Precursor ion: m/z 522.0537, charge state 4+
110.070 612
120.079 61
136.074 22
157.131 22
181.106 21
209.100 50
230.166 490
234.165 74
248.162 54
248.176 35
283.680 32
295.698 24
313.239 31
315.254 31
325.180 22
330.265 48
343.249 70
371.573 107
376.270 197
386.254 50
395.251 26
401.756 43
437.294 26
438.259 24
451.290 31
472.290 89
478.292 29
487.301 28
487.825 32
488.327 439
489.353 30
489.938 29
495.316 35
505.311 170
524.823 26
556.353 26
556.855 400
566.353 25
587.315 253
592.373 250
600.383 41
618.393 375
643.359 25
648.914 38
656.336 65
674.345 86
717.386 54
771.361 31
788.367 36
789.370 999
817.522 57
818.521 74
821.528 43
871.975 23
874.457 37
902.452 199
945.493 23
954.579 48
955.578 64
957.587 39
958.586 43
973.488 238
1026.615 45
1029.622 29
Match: [TMT6plex]-IEDSDLAHK[TMT6plex]LEK[TMT6plex] (99%)
Formula: C84[13C]12H160N19[15N]3O28; Share of listed intensity explained: 81%; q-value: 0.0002
Annotated peaks: 789.370 = b5, 110.070 = H immonium, 230.166 = intact tag, 488.327 = y4++, 556.855 = y5++, 618.393 = y3, 587.315 = b3, 592.373 = y6++, 973.488 = b7, 902.452 = b6, 376.270 = y1, 505.311 = y2, 371.573 = y5+++, 472.290 = b2, 674.345 = b4, 343.249 = b1, 656.336 = b4-H2O, 209.100 = internal AH, 600.383 = y3-H2O, 648.914 = y7++, 874.457 = a6, 495.316 = internal HK[TMT6plex], 315.254 = a1, 771.361 = b5-H2O, 489.938 = b9+++, 487.301 = y2-H2O, 395.251 = y6+++, 566.353 = internal AHK[TMT6plex], 945.493 = a7, 871.975 = y11++, 181.106 = internal AH-CO

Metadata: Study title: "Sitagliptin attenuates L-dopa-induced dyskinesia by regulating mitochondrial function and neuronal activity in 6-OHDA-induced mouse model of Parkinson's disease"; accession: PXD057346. Species sampled: Mus musculus. Experimental condition: run type: fraction series; material: striatum; mixed conditions: vehicle + L-dopa and sitagliptin + L-dopa; fraction: fraction 09. Proteolysis was carried out with trypsin. Spectra were acquired by HCD fragmentation; the instrument was Orbitrap Exploris 240.